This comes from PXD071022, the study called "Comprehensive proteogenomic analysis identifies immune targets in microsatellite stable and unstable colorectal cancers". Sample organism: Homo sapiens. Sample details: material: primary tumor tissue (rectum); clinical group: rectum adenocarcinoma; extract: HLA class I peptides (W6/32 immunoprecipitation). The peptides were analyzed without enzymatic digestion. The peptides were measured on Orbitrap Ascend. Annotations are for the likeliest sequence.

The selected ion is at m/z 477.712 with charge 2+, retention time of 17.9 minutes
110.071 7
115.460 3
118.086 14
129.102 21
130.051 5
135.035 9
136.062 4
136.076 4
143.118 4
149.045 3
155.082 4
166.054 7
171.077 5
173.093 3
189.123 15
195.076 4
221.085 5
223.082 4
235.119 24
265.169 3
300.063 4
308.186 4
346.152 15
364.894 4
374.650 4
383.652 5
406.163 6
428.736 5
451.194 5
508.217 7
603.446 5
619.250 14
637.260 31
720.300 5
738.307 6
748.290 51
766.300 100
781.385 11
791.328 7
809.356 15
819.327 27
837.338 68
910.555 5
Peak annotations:
| m/z | ion |
|---|---|
| 766.300 | b7 |
| 837.338 | b8 |
| 748.290 | b7-18 |
| 637.260 | b6 |
| 819.327 | b8-18 |
| 235.119 | b2 |
| 189.123 | y2 |
| 346.152 | b3-18 |
| 118.086 | y1 |
| 619.250 | b6-18 |
| 508.217 | b5 |
| 110.071 | H immonium |
| 738.307 | a7 |
| 383.652 | b7^2 |
| 720.300 | y7 |
| 451.194 | b4 |
| 374.650 | b7-18^2 |
Potential peptides:
#1 HPESGEEAV (confident)
Mods: none | Chemical formula: C39H59N11O17 | Explained intensity: 72% | Bond coverage: 6 of 8 | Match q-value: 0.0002 | Order not fixed by the main ion series: H1-P2, E3-S4